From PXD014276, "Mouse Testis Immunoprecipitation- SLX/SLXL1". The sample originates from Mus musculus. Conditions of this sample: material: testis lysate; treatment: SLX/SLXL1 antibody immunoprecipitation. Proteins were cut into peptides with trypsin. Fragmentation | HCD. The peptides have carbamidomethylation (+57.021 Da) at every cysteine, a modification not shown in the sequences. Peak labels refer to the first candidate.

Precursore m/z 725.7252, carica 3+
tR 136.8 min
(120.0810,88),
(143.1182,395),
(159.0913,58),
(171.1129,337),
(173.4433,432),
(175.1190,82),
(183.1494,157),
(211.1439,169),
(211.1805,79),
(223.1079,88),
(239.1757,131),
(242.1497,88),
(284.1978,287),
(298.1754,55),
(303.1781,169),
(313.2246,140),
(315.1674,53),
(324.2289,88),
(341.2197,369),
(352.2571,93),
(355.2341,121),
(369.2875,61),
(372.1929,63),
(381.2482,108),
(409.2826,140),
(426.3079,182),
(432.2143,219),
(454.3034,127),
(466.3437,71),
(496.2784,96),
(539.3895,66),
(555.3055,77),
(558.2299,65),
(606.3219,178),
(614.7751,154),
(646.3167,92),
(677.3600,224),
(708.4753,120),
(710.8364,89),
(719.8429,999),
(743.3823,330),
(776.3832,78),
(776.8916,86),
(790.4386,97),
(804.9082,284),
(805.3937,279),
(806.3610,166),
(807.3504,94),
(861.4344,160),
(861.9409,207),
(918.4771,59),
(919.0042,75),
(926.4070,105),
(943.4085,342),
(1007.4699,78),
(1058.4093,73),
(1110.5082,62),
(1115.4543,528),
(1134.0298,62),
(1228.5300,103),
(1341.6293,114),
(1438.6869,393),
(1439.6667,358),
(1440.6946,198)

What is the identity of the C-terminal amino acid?
Arginine [R].

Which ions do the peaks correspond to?
143.1182 -> a2, 171.1129 -> b2, 175.1190 -> y1, 183.1494 -> int LP-CO, 211.1439 -> int LP, 284.1978 -> b3, 303.1781 -> y2, 313.2246 -> a4, 324.2289 -> int LPL, 341.2197 -> b4, 381.2482 -> int LGLP, 426.3079 -> a5, 454.3034 -> b5, 496.2784 -> int PLLGD, 558.2299 -> y9^2+, 614.7751 -> y10^2+, 646.3167 -> y5, 710.8364 -> y12-H2O^2+, 719.8429 -> y12^2+, 776.3832 -> y13^2+, 776.8916 -> y13^2+ isotope, 861.4344 -> y15^2+, 861.9409 -> y15^2+ isotope, 943.4085 -> y7, 1115.4543 -> y9, 1228.5300 -> y10, 1341.6293 -> y11, 1438.6869 -> y12

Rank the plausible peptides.
1. AVLGLLGLPLLGDHCVDEQR - 99%

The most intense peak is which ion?
What appears at m/z 719.8429 is y12^2+, namely the last 12 residues (PLLGDHCVDEQR), charge 2+.

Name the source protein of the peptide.
Tetratricopeptide repeat domain 6 (Ttc6, G3UYY4), residues 484 to 503.

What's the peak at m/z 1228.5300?
The peak at m/z 1228.5300 comes from y10, that is, the last 10 residues (LGDHCVDEQR), charge 1+.